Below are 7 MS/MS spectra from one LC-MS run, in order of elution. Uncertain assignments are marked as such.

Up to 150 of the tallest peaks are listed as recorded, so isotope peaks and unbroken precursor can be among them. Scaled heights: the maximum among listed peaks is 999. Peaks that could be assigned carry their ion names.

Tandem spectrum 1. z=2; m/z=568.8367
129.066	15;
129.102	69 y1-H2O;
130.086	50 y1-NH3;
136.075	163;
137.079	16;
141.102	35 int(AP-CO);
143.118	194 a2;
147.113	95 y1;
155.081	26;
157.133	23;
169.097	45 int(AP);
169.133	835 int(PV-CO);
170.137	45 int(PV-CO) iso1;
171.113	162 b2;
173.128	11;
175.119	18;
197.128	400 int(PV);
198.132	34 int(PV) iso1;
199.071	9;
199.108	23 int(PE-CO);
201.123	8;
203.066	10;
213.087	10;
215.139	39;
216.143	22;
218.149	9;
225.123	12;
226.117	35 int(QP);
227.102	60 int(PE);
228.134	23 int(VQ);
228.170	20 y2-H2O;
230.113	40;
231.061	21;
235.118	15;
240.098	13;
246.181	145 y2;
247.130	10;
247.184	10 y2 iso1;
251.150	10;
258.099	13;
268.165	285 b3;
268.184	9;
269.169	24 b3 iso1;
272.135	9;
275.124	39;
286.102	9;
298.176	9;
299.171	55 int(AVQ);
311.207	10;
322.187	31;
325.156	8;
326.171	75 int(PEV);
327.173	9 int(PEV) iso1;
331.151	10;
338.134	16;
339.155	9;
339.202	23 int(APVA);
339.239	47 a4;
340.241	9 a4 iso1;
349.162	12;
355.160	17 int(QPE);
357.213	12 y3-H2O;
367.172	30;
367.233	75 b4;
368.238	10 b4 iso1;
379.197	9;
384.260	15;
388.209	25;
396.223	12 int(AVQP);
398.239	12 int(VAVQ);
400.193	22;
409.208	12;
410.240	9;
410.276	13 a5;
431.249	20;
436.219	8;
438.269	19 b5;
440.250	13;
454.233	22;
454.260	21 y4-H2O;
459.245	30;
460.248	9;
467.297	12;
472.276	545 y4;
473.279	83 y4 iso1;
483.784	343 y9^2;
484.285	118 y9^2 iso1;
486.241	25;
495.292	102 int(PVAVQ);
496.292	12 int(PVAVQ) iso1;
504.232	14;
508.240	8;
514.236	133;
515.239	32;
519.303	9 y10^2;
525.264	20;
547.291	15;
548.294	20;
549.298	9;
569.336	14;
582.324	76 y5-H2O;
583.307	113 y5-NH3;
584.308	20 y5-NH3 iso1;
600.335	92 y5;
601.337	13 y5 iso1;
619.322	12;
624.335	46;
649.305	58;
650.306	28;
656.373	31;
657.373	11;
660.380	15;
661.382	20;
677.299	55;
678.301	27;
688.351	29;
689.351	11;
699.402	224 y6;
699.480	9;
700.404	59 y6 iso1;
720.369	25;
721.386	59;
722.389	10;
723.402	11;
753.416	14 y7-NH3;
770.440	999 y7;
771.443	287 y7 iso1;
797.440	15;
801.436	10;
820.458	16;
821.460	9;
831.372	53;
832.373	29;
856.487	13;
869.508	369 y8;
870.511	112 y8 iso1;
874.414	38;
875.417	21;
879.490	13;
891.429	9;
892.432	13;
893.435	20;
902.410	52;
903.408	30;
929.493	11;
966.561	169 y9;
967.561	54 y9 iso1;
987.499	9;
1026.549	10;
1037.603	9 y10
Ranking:
1. VAPVAVQPEVK (99%)
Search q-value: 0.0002
Taxon: Marchantia polymorpha
Observed mass: 1135.659 Da
Residues the ladder does not order: P8-E9

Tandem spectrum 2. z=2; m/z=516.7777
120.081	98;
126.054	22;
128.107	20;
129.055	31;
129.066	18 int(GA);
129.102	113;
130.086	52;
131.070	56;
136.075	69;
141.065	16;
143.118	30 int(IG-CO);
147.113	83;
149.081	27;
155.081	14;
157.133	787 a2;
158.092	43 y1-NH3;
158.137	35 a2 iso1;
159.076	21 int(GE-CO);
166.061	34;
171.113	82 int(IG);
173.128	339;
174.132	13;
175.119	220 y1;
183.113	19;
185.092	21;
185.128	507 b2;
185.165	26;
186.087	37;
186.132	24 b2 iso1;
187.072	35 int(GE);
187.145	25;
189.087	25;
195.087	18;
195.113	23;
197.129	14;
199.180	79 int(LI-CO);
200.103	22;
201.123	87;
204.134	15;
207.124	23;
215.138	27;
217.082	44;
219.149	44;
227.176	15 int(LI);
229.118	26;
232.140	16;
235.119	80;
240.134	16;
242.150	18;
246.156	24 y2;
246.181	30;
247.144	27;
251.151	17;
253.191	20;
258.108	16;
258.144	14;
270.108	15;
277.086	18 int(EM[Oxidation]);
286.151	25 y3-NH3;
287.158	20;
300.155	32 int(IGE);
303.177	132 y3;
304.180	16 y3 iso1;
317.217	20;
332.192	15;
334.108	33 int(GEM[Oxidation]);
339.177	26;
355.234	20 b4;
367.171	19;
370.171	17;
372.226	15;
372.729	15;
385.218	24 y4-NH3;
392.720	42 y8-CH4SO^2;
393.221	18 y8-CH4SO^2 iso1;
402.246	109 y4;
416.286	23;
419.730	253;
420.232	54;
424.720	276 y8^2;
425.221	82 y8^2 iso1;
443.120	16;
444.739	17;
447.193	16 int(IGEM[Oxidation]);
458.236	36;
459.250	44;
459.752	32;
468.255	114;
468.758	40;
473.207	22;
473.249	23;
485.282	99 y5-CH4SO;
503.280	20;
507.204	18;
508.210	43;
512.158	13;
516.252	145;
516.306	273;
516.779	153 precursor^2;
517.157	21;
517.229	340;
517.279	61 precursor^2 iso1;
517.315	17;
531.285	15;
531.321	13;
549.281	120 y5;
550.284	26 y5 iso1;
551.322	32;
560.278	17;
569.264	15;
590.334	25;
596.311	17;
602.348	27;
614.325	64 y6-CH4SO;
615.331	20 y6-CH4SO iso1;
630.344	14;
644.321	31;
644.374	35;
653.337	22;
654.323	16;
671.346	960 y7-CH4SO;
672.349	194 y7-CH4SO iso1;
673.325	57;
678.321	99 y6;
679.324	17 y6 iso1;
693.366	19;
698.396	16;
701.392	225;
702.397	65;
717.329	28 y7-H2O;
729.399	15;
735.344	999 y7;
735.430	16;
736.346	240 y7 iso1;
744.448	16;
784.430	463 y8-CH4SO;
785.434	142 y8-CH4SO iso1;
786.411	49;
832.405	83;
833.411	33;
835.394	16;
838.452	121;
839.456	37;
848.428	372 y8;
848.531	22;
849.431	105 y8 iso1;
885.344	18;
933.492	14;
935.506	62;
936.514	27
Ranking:
1. ALIGEM[Oxidation]VGAR (99%)
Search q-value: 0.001
Taxon: Marchantia polymorpha
Observed mass: 1031.541 Da
Residues the ladder does not order: A1-L2

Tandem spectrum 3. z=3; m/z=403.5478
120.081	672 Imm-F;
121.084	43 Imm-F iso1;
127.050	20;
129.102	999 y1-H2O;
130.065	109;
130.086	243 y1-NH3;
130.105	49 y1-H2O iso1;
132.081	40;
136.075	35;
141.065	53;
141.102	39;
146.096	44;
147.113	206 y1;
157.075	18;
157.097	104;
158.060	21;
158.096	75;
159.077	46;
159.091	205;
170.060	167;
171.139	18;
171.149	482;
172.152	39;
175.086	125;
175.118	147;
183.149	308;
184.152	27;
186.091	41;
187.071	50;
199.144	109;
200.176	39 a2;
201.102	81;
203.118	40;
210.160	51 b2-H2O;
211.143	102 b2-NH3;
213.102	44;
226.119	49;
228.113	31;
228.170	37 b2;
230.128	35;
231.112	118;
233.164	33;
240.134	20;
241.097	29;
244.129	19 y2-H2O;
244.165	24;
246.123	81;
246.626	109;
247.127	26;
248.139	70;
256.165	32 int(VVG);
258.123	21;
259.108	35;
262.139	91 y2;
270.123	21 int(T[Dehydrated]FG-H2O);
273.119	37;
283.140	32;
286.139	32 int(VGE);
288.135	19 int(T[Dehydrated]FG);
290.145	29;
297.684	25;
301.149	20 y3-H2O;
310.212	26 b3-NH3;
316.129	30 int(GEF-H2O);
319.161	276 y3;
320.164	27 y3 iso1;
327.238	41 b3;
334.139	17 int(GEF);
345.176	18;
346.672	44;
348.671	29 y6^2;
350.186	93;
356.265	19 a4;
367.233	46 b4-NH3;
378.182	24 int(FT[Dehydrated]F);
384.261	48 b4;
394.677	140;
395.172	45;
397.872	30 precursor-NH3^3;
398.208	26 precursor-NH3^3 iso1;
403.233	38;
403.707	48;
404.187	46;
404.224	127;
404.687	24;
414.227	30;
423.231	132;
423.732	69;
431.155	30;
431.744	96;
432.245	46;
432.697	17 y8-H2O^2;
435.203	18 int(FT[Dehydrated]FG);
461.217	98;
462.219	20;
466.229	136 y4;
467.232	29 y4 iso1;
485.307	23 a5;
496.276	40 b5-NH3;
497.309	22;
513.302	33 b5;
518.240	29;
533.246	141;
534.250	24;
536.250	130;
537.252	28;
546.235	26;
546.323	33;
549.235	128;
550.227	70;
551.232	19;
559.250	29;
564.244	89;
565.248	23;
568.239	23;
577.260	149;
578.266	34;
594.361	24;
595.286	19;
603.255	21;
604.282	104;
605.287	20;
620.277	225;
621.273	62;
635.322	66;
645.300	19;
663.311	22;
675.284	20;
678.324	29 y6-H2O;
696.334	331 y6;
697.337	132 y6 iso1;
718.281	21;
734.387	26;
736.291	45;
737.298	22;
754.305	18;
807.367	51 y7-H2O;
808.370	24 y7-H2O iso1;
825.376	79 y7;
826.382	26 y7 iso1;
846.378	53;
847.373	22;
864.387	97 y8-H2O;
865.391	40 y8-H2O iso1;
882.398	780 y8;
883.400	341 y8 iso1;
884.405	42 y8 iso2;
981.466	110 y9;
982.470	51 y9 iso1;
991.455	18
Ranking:
1. KVVGEFT[Dehydrated]FGDK (90%)
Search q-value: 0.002
Observed mass: 1207.622 Da
Residues the ladder does not order: K1-V2, F6-T7

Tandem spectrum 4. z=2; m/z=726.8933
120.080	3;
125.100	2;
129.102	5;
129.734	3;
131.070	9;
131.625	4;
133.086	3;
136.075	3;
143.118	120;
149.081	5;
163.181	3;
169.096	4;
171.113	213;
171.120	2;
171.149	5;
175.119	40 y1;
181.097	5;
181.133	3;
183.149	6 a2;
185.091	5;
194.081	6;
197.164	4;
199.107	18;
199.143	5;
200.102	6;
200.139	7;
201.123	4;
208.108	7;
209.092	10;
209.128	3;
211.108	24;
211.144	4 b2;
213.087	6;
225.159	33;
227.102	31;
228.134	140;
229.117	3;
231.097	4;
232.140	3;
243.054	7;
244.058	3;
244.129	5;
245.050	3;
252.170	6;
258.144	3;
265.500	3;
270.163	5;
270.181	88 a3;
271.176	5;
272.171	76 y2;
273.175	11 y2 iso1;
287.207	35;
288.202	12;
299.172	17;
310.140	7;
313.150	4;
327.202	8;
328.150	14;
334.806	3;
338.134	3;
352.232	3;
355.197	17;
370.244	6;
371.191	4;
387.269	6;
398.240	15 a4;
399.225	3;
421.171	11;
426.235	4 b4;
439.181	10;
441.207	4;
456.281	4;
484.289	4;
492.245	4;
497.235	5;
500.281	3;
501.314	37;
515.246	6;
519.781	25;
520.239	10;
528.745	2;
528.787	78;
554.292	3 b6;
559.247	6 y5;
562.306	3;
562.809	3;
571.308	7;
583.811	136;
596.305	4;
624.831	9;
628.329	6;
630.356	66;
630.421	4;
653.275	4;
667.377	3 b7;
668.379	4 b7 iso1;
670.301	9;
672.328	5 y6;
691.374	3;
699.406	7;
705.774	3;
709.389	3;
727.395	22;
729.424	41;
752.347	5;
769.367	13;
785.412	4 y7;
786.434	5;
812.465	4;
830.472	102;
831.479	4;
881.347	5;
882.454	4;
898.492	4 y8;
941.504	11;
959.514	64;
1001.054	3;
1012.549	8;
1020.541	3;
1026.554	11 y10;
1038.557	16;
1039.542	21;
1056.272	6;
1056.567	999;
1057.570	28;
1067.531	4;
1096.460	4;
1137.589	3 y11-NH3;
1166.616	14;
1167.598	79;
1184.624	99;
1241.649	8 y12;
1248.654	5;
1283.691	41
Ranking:
1. IPSQGALLLDGDPR at M+1 (40%)
2. other (60%)
Observed mass: 1451.772 Da (M+1 peak)

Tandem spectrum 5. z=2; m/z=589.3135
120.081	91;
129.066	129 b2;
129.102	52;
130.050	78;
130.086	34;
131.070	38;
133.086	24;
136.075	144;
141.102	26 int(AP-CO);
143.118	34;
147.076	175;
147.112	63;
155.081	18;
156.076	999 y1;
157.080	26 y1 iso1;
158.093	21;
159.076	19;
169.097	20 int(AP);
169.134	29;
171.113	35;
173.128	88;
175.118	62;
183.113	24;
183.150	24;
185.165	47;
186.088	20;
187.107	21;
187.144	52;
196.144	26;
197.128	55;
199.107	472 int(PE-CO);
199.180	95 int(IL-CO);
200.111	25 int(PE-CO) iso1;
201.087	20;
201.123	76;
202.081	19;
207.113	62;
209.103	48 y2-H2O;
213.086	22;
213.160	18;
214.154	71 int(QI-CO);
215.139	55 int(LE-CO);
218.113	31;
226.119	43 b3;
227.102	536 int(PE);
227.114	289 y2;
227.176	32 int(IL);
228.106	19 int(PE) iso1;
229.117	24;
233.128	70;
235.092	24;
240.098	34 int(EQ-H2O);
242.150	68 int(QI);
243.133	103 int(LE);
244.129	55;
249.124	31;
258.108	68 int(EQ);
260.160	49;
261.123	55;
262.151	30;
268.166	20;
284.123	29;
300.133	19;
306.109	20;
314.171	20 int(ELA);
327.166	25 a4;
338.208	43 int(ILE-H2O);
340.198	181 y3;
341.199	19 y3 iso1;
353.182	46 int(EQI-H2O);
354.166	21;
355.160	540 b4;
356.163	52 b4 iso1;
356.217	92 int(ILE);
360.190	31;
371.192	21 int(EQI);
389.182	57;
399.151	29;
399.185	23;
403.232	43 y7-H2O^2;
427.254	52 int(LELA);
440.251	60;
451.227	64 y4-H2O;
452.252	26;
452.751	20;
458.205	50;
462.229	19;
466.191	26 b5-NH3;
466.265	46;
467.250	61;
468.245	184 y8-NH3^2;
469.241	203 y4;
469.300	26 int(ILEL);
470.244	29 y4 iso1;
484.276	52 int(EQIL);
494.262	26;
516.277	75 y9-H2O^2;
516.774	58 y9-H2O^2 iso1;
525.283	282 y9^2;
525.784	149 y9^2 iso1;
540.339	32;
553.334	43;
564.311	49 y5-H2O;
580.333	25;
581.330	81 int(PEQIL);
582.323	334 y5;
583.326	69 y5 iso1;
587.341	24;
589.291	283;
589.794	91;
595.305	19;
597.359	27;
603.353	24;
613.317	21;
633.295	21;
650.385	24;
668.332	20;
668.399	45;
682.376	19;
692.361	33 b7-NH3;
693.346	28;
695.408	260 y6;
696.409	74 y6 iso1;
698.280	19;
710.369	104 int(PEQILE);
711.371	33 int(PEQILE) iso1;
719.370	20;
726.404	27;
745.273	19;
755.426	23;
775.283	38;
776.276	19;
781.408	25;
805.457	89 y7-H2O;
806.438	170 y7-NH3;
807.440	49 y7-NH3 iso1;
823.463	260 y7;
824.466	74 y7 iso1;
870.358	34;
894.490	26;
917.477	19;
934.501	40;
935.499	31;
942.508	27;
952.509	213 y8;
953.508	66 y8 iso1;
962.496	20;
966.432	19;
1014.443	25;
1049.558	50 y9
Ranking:
1. GAPEQILELAH (99%)
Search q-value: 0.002
Observed mass: 1176.612 Da
Residues the ladder does not order: G1-A2

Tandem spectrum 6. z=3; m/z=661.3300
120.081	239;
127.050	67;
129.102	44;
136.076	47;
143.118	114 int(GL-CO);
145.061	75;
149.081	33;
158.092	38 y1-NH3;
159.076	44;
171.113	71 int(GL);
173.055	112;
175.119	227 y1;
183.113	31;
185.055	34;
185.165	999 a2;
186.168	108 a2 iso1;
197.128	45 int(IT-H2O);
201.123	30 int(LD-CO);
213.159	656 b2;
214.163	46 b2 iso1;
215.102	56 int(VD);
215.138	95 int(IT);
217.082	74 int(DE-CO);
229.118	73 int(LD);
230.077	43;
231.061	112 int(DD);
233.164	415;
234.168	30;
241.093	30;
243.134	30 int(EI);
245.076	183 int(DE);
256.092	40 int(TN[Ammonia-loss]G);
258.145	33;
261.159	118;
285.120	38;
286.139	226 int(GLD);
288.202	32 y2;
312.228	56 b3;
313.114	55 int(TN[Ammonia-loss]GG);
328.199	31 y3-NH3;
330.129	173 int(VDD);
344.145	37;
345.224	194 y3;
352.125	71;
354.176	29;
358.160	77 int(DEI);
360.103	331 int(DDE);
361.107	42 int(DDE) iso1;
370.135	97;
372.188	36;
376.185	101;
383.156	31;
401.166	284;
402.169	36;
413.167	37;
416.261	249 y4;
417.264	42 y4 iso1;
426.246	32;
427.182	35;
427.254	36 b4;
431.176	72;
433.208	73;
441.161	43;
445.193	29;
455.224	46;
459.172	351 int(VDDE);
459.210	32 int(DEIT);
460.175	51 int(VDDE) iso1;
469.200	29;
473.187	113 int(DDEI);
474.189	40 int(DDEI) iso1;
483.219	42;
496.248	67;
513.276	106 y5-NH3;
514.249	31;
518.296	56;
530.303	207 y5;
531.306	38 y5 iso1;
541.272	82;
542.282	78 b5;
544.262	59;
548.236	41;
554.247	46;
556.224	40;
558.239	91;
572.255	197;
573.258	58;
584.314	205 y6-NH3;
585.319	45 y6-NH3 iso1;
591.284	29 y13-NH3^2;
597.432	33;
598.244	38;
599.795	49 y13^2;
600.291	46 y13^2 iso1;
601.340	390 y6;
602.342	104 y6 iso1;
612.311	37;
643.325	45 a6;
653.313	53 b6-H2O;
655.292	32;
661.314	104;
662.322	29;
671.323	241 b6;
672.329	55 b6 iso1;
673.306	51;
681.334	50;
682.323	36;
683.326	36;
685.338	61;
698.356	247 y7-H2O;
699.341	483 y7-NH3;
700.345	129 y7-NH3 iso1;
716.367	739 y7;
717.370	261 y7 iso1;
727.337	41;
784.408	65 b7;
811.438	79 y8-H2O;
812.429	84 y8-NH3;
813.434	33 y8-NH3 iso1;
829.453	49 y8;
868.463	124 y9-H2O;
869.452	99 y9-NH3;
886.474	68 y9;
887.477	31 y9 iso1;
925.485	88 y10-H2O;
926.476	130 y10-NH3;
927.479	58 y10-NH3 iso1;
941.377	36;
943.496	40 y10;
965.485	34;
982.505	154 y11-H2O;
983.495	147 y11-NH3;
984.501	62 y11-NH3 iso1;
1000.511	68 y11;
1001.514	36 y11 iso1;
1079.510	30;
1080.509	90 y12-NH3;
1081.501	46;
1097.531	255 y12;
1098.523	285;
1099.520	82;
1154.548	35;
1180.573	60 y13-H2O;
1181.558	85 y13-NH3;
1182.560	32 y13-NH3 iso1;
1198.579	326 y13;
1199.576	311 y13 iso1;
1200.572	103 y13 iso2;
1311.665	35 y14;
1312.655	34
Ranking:
1. VIVDDEITN[Ammonia-loss]GGGLDANAGLR (70%)
2. other (30%)
Observed mass: 1980.968 Da

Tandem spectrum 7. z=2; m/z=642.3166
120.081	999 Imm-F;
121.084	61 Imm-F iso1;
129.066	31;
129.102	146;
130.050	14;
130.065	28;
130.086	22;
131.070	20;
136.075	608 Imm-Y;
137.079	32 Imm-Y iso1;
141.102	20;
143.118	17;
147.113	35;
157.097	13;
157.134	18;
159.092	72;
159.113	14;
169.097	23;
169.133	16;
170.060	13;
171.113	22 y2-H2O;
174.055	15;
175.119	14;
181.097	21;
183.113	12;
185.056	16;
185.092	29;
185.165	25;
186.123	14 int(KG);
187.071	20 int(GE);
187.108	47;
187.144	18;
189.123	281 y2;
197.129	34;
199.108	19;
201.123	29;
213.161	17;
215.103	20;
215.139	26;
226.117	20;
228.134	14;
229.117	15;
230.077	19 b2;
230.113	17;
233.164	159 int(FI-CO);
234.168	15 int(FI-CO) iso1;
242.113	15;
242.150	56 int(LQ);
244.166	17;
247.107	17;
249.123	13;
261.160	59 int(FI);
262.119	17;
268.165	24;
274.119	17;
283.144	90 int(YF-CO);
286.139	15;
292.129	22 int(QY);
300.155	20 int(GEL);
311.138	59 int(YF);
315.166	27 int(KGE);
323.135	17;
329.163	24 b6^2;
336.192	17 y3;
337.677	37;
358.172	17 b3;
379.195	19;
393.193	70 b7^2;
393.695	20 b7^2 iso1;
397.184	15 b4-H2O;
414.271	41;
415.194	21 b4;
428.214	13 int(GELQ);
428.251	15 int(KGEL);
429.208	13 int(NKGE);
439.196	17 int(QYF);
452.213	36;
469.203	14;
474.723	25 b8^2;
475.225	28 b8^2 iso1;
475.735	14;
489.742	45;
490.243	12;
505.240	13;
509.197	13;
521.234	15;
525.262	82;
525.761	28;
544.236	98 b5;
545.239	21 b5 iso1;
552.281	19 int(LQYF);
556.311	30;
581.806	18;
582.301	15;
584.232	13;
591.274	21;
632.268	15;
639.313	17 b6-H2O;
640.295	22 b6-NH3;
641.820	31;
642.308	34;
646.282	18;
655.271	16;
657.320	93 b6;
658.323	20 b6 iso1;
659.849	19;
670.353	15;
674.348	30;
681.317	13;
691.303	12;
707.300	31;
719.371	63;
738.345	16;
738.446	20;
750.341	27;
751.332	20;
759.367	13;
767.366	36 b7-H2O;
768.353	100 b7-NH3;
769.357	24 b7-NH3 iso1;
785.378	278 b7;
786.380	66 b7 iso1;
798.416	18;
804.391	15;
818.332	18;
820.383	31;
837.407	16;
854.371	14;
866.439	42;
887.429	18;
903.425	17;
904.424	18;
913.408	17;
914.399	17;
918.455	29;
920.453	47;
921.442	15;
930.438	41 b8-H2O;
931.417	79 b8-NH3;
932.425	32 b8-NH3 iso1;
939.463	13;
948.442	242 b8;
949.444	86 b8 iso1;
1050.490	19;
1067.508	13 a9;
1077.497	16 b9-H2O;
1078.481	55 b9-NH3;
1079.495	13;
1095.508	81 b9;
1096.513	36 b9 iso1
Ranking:
1. DNKGELQYFIG (99%)
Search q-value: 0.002
Taxon: Marchantia polymorpha
Observed mass: 1282.619 Da
Residues the ladder does not order: D1-N2, I10-G11

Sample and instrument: The sample is from Marchantia polymorpha. Proteins were cut into peptides with trypsin. The measurements used Orbitrap Exploris 480 as the mass spectrometer and HCD for fragmentation.